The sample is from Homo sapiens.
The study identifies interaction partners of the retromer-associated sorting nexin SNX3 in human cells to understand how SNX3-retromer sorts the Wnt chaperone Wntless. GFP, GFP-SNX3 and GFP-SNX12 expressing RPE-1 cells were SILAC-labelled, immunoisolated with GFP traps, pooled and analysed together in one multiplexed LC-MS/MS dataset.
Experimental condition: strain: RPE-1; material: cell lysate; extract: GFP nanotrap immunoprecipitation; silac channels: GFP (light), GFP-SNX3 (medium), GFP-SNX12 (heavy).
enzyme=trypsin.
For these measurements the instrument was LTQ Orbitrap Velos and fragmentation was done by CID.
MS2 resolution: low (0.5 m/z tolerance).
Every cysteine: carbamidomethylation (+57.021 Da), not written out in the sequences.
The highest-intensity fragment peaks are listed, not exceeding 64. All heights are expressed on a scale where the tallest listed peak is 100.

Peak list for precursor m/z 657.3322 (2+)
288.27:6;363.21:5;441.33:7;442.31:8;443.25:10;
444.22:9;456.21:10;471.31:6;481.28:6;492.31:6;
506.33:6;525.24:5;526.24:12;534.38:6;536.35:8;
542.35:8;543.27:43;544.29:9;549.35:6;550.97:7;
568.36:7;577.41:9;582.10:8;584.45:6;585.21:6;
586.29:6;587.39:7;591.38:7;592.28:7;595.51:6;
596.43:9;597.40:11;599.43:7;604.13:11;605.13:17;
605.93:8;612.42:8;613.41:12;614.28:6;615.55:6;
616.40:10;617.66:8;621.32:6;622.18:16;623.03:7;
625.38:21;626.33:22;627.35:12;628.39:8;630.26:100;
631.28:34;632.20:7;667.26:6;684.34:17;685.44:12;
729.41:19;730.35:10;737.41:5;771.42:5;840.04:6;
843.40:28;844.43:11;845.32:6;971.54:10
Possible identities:
1. DLNQNVSSFQR[Label:13C(6)]	0.99
Modifications: a heavy SILAC label on R11 | Elemental formula: C48[13C]6H86N18O20 | Mass error: +2.4 ppm | Intensity explained: 47% | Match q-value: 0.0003 | Measured neutral mass: 1312.650 Da
Peak assignments:
288.27:6 = unassigned;363.21:5 = unassigned;441.33:7 = unassigned;442.31:8 = unassigned;443.25:10 = a4+;
444.22:9 = unassigned;456.21:10 = y3+;471.31:6 = b4+;481.28:6 = unassigned;492.31:6 = unassigned;
506.33:6 = unassigned;525.24:5 = y4-H2O+;526.24:12 = y4-NH3+;534.38:6 = unassigned;536.35:8 = unassigned;
542.35:8 = unassigned;543.27:43 = y4+;544.29:9 = y4+ 13C;549.35:6 = unassigned;550.97:7 = unassigned;
568.36:7 = unassigned;577.41:9 = unassigned;582.10:8 = unassigned;584.45:6 = unassigned;585.21:6 = b5+;
586.29:6 = unassigned;587.39:7 = unassigned;591.38:7 = unassigned;592.28:7 = unassigned;595.51:6 = unassigned;
596.43:9 = unassigned;597.40:11 = unassigned;599.43:7 = unassigned;604.13:11 = unassigned;605.13:17 = unassigned;
605.93:8 = unassigned;612.42:8 = unassigned;613.41:12 = unassigned;614.28:6 = unassigned;615.55:6 = unassigned;
616.40:10 = unassigned;617.66:8 = unassigned;621.32:6 = unassigned;622.18:16 = unassigned;623.03:7 = unassigned;
625.38:21 = unassigned;626.33:22 = unassigned;627.35:12 = unassigned;628.39:8 = unassigned;630.26:100 = y5+;
631.28:34 = y5+ 13C;632.20:7 = unassigned;667.26:6 = b6-NH3+;684.34:17 = b6+;685.44:12 = unassigned;
729.41:19 = y6+;730.35:10 = y6+ 13C;737.41:5 = unassigned;771.42:5 = b7+;840.04:6 = unassigned;
843.40:28 = y7+;844.43:11 = y7+ 13C;845.32:6 = unassigned;971.54:10 = y8+